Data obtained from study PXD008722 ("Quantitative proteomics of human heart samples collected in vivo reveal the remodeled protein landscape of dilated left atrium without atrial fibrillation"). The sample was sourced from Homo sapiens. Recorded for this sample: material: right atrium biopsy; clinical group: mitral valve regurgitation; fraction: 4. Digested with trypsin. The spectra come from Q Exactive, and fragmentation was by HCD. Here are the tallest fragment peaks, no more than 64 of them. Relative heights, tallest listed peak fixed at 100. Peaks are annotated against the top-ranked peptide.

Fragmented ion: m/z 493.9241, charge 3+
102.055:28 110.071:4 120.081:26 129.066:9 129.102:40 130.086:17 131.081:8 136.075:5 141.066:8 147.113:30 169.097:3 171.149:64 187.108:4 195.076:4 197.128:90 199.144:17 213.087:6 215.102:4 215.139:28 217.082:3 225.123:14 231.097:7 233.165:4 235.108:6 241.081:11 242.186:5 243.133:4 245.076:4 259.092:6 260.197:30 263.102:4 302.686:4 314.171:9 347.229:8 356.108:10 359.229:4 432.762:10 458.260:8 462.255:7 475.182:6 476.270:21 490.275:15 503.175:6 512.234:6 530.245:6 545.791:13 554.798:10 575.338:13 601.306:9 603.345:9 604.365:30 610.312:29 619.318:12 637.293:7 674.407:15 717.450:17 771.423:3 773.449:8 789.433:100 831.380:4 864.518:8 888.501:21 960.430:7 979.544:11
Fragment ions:
y1+ +K: 147.113
y2+ +L: 260.197
y4+ +SE: 476.270
y5+ +K: 604.365
y5++: 302.686
y6+ +I: 717.450
y6++: 359.229
y7+ +F: 864.518
y7++: 432.762
y8+ +D: 979.544
y8++: 490.275
y9++ +E: 554.798
y10++ +E: 619.318
b2+ +EL: 243.133
y1-H2O+: 129.102
y1-NH3+: 130.086
y2-H2O+: 242.186
y4-H2O+: 458.260
y9-H2O++: 545.791
y10-H2O++: 610.312
b2-H2O+: 225.123
a1+: 102.055
a2+: 215.139
imm. F: 120.081
Candidate peptides:
#1 ELEEDFIKSELK: 0.99
Molecular formula: C66H106N14O24
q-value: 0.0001
Protein match: Coactosin-like protein (COTL1, Q14019)
Taxon: Homo sapiens
Neutral mass: 1478.750 Da
Order taken from the database: E1-L2, S9-E10